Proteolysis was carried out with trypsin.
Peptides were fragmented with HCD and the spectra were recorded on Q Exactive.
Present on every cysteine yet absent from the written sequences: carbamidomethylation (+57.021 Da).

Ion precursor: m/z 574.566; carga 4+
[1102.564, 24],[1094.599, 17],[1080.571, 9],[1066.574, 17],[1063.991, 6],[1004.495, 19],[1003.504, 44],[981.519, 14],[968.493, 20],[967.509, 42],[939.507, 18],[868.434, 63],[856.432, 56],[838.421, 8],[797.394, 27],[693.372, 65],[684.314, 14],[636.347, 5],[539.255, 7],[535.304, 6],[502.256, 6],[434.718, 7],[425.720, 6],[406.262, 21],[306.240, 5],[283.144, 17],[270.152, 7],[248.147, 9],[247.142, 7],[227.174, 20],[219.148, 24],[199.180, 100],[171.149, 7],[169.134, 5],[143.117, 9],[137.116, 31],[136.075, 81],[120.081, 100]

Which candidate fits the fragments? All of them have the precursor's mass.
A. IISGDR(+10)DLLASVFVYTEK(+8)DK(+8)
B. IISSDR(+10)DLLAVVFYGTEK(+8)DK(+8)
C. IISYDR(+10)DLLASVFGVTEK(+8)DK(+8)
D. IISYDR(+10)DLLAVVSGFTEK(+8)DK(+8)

B. Matched b and y ions by option: 5 for A, 12 for B, 6 for C and 5 for D.

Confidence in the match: high
Peak identities: 120.081 [imm(F)]; 136.075 [imm(Y)]; 137.116 [y1-H2O]; 199.180 [a2]; 219.148 [int. VF-CO]; 227.174 [b2]; 247.142 [int. VF]; 270.152 [y2]; 406.262 [y3]; 502.256 [y8^2]; 535.304 [y4]; 636.347 [y5]; 693.372 [y6]; 797.394 [b7]; 838.421 [y7-H2O]; 856.432 [y7]; 1003.504 [y8]; 1094.599 [b10]; 1102.564 [y9]